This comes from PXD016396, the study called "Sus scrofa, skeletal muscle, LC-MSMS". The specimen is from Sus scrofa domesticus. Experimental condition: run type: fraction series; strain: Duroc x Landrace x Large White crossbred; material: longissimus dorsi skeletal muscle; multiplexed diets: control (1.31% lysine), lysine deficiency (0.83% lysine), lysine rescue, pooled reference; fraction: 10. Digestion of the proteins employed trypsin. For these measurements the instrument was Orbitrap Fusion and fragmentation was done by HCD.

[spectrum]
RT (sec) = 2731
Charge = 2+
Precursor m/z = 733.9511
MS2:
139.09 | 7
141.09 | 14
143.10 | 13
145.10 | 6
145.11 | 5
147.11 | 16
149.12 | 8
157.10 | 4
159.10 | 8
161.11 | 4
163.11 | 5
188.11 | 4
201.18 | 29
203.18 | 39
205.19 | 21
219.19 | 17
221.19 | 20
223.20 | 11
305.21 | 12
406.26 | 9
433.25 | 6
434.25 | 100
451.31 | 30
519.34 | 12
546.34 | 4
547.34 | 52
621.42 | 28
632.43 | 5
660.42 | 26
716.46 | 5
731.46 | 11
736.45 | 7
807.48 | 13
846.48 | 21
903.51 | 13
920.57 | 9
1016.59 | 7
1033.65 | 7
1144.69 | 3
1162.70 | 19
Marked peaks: 451.31 = y1 | 621.42 = y3 | 736.45 = y4 | 807.48 = y5 | 920.57 = y6 | 1033.65 = y7 | 434.25 = b1 | 547.34 = b2 | 660.42 = b3 | 731.46 = b4 | 846.48 = b5 | 903.51 = b6 | 1016.59 = b7 | 406.26 = a1 | 519.34 = a2 | 632.43 = a3
Putative peptide: [iTRAQ8plex]-EIIADGLK[iTRAQ8plex], 99%
Formula: C52[13C]14H115N15[15N]2O19 | Theoretical neutral mass: 1465.8966 Da | Precursor mass error: -6.1 ppm | Matched intensity: 55% | Bonds covered: 7 of 7 | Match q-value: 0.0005 | Precursor neutral mass: 1465.888 Da | Stretches of unproven order: none